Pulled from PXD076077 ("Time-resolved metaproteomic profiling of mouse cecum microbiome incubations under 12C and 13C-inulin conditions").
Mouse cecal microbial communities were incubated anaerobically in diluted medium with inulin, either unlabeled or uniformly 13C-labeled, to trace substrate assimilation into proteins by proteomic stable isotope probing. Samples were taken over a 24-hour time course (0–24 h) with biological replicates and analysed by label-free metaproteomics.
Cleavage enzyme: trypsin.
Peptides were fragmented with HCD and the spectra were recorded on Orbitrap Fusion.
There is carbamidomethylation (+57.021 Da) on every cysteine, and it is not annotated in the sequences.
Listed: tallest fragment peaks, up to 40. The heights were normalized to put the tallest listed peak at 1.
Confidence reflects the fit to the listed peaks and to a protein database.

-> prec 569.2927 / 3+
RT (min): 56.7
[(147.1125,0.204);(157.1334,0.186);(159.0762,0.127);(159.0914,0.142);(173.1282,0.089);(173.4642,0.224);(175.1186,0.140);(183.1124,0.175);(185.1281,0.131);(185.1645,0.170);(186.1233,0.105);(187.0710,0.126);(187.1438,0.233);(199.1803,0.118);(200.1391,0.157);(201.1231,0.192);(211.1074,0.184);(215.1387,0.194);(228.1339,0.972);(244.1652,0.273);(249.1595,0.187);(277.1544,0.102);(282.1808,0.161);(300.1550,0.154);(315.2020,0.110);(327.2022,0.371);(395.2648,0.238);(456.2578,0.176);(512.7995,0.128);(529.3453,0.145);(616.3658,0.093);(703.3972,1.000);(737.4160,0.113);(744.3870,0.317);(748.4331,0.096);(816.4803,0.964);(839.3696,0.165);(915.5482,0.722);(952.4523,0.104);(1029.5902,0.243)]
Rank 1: GELYIGDTLSNDIAPK 90%
Precursor error: -0.4 ppm; Intensity explained: 13%; Bond coverage: 6 of 15; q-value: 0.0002; Residues whose order the peaks leave open: G1-E2, Y4-L9, S10-I13
Labelled peaks:
[(147.1125,0.204) y(1)+;(157.1334,0.186) none;(159.0762,0.127) a(2)+;(159.0914,0.142) none;(173.1282,0.089) none;(173.4642,0.224) none;(175.1186,0.140) none;(183.1124,0.175) none;(185.1281,0.131) none;(185.1645,0.170) none;(186.1233,0.105) none;(187.0710,0.126) b(2)+;(187.1438,0.233) none;(199.1803,0.118) none;(200.1391,0.157) none;(201.1231,0.192) none;(211.1074,0.184) none;(215.1387,0.194) none;(228.1339,0.972) none;(244.1652,0.273) y(2)+;(249.1595,0.187) none;(277.1544,0.102) none;(282.1808,0.161) none;(300.1550,0.154) b(3)+;(315.2020,0.110) y(3)+;(327.2022,0.371) none;(395.2648,0.238) none;(456.2578,0.176) none;(512.7995,0.128) none;(529.3453,0.145) none;(616.3658,0.093) none;(703.3972,1.000) none;(737.4160,0.113) none;(744.3870,0.317) y(7)+;(748.4331,0.096) none;(816.4803,0.964) none;(839.3696,0.165) none;(915.5482,0.722) none;(952.4523,0.104) none;(1029.5902,0.243) none]